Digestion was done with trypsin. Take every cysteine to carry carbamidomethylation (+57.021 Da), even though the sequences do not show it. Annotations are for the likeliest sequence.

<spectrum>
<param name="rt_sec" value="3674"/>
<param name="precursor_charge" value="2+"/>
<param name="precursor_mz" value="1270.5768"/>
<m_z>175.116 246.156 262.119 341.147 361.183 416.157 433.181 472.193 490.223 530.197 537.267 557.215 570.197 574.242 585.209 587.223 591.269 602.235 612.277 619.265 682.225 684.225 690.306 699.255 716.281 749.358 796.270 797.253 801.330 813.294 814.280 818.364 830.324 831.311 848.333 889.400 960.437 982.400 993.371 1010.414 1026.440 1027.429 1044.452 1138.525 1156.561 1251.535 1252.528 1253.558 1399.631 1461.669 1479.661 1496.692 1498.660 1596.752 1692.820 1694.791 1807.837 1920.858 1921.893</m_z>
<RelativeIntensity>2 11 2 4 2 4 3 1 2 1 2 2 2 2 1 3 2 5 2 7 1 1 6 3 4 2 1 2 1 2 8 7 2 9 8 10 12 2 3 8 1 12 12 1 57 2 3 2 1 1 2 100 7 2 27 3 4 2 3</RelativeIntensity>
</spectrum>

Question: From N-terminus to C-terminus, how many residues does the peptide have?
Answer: 23 amino acid residues.

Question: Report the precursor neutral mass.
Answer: From (m/z − 1.00728) × 2 we get 2539.139 Da.

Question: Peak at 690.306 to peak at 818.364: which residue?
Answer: The residue mass of glutamine (Q) is 128.059, which matches the gap of 128.058.

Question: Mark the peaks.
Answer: y1 +R at 175.116; y2 +A at 246.156; y3 +D at 361.183; y4 +E at 490.223; y6 +AE at 690.306; y7 +Q at 818.364; y8 +A at 889.400; y9 +A at 960.437; y11 +PV at 1156.561; y13 +QD at 1399.631; y14 +P at 1496.692; y16 +PV at 1692.820; y17 +D at 1807.837; b2 +FN at 262.119; b4 +GN at 433.181; b5 +W at 619.265; b7 +ND at 848.333; b9 +PV at 1044.452; b18 at 1921.893; y7-NH3 at 801.330; y12-H2O at 1253.558; y14-NH3 at 1479.661; b4-NH3 at 416.157; b5-NH3 at 602.235; b6-NH3 at 716.281; b7-H2O at 830.324; b7-NH3 at 831.311; b9-H2O at 1026.440; b9-NH3 at 1027.429; b11-H2O at 1251.535; b11-NH3 at 1252.528; a5 at 591.269; int(PQD) at 341.147; int(NGNW) at 472.193; int(NWND) at 530.197; int(PVPQD) at 537.267

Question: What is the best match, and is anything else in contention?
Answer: FNGNWNDPVPQDPVAAQAEEDAR
Est. probability: 99%

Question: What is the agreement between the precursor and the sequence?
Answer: With a calculated m/z of 1270.5755, the error comes to +1.0 ppm.

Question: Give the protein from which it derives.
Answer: MYG1 protein (SMACR_06284, A0A8S9A3L3), residues 178 to 200.